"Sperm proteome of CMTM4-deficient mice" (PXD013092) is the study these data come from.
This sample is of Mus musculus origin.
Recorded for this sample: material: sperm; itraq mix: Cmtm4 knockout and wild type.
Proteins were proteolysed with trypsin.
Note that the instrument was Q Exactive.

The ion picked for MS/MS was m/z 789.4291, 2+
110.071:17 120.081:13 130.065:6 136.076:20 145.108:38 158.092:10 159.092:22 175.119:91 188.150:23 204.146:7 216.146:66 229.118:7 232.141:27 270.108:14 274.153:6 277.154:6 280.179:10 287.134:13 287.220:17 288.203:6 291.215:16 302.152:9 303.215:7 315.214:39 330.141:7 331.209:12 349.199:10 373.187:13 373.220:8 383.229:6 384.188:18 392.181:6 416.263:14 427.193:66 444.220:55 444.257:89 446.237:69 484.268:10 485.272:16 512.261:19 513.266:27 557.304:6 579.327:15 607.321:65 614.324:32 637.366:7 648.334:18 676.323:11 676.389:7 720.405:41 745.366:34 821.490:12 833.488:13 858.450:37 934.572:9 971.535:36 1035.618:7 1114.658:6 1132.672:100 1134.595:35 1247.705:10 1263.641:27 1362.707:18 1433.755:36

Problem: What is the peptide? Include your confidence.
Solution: [+144.1021]-AVEYLLMGIPGDR
Confidence: very high, 99%

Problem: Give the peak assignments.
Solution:
175.119 → y1+ +R
444.220 → y4+ +PGD
557.304 → y5+ +I
614.324 → y6+ +G
745.366 → y7+ +M
373.187 → y7++
858.450 → y8+ +L
971.535 → y9+ +L
1134.595 → y10+ +Y
1263.641 → y11+ +E
1362.707 → y12+ +V
216.146 → b1+ +[+144.1021]-A
315.214 → b2+ +V
444.257 → b3+ +E
607.321 → b4+ +Y
720.405 → b5+ +L
833.488 → b6+ +L
158.092 → y1-NH3+
330.141 → y3-NH3+
427.193 → y4-NH3+
188.150 → a1+
287.220 → a2+
416.263 → a3+
579.327 → a4+
229.118 → internal VE
270.108 → internal PGD
277.154 → internal YL
302.152 → internal LMG
392.181 → internal VEY
136.076 → Imm-Y
145.108 → tag ion

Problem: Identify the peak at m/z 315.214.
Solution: What appears at m/z 315.214 is b2+, namely the first 2 residues (AV), charge 1+.

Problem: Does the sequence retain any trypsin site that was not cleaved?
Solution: Count: 0.

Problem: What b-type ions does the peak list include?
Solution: b1, b2, b3, b4, b5 and b6.

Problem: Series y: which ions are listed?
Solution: y1, y4, y5, y6, y7, y8, y9, y10, y11 and y12.